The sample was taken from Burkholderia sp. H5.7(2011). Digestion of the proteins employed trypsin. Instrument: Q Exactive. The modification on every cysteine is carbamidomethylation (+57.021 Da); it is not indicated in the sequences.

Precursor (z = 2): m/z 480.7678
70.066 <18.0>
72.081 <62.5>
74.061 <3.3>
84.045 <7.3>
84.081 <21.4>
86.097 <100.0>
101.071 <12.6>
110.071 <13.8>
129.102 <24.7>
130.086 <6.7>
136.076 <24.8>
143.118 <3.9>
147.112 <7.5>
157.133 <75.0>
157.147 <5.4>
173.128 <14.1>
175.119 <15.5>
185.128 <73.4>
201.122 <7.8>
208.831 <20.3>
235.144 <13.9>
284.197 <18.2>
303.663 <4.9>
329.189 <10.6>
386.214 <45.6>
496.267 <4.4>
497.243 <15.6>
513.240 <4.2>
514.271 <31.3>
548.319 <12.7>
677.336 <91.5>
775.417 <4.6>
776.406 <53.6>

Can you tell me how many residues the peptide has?
The peptide has 9 residues.

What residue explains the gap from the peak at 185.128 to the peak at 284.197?
It works out to 99.069, which fits valine (V) (residue mass 99.068).

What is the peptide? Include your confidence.
ALVYQGPGR, 99%

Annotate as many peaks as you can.
immonium L/I = 86.10; y(6) = 677.34; a(2) = 157.13; b(2) = 185.13; immonium V = 72.08; y(7) = 776.41; y(4) = 386.21; y(5) = 514.27; immonium Y = 136.08; b(3) = 284.20; immonium P = 70.07; y(5)-17 = 497.24; y(1) = 175.12; immonium Q = 101.07; y(3) = 329.19; immonium Q-17 = 84.05

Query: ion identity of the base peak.
The m/z 86.097 peak is immonium L/I, meaning the immonium ion of leucine or isoleucine.

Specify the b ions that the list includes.
b2 and b3.